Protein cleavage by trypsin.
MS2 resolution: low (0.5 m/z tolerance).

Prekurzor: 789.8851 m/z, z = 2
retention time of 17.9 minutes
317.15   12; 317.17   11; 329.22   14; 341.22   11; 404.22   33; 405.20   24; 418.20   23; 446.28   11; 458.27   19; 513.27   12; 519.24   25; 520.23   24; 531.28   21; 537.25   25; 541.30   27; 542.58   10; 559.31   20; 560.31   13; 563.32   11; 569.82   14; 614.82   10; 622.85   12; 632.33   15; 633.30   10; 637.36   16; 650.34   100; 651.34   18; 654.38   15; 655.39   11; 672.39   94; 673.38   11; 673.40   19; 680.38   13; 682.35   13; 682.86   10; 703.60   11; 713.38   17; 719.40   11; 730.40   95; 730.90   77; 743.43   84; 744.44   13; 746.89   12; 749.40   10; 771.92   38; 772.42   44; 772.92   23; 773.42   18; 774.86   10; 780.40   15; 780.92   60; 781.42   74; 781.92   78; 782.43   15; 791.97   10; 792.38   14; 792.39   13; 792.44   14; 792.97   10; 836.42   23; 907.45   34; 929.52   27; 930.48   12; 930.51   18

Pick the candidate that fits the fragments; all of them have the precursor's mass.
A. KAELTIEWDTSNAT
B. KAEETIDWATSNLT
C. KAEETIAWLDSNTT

C

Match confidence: confident, 99%
Marked peaks: 317.15 is y3-H2O; 329.22 is b3; 404.22 is y4-H2O; 458.27 is b4; 519.24 is y5-H2O; 531.28 is a5; 537.25 is y5; 541.30 is b5-H2O; 559.31 is b5; 632.33 is y6-H2O; 650.34 is y6; 651.34 is y6 13C; 654.38 is b6-H2O; 672.39 is b6; 673.38 is b6 13C; 730.40 is b13++; 743.43 is b7; 744.44 is b7 13C; 780.92 is prec-H2O++; 836.42 is y7; 907.45 is y8; 929.52 is b8; 930.48 is b8 13C